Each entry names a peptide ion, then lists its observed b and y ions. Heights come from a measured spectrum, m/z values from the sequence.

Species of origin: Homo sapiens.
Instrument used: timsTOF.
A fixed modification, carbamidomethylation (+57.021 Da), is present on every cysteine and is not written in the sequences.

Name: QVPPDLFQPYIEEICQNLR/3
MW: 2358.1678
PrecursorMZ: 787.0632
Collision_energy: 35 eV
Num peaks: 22
228.1343 64 b2
288.2030 64 y2
345.6712 91 y5++
402.2133 100 y6++
402.2459 40 y3
530.3045 60 y4
537.2667 32 b5
587.7979 52 y9++
650.3508 94 b6
690.3351 37 y5
717.8560 77 y11++
797.4192 69 b7
803.4193 64 y6
925.4778 32 b8
932.4619 35 y7
1022.5306 29 b9
1061.5044 29 y8
1066.5277 55 y17++
1174.5885 39 y9
1185.5939 33 b10
1337.6519 20 y10
1434.7046 21 y11

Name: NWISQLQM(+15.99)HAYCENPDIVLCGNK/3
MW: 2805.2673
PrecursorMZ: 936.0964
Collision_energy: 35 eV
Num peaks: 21
301.1295 46 b2
414.2136 65 b3
501.2456 43 b4
565.2872 52 y10++
591.2919 41 y5
629.3042 22 b5
690.3604 47 y6
694.8244 53 b11++
742.3882 24 b6
774.8398 50 b12++
803.4444 20 y7
839.3610 50 b13++
896.3825 38 b14++
918.4713 48 y8
1015.5241 55 y9
1089.4924 100 y18++
1129.5670 31 y10
1153.5217 76 y19++
1197.0377 41 y20++
1253.5798 30 y21++
1258.6096 18 y11

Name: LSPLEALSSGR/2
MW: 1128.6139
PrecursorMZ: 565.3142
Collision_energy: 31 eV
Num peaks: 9
319.1725 48 y3
406.2045 45 y4
519.2885 100 y5
590.3256 52 y6
611.3399 24 b6
719.3682 78 y7
832.4523 28 y8
929.5051 60 y9
1016.5371 28 y10

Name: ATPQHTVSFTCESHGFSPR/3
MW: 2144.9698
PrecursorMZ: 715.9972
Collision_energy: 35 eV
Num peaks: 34
272.1717 74 y2
350.6799 96 y6++
359.2037 20 y3
394.1959 65 y7++
398.2034 34 b4
458.7172 31 y8++
506.2722 35 y4
535.2623 30 b5
538.7325 91 y9++
563.2936 95 y5
589.2564 58 y10++
636.3100 48 b6
662.7906 74 y11++
680.3035 71 b12++
700.3525 39 y6
706.3066 100 y12++
735.3784 28 b7
755.8408 51 y13++
787.3846 83 y7
792.3490 72 b14++
806.3646 18 y14++
820.8597 36 b15++
874.8941 58 y15++
894.3939 53 b16++
916.4272 76 y8
938.9234 48 y16++
987.4498 74 y17++
1070.5265 32 b10
1076.4578 25 y9
1177.5055 18 y10
1359.5997 28 b12
1411.6060 28 y12
1510.6743 23 y13
1611.7220 38 y14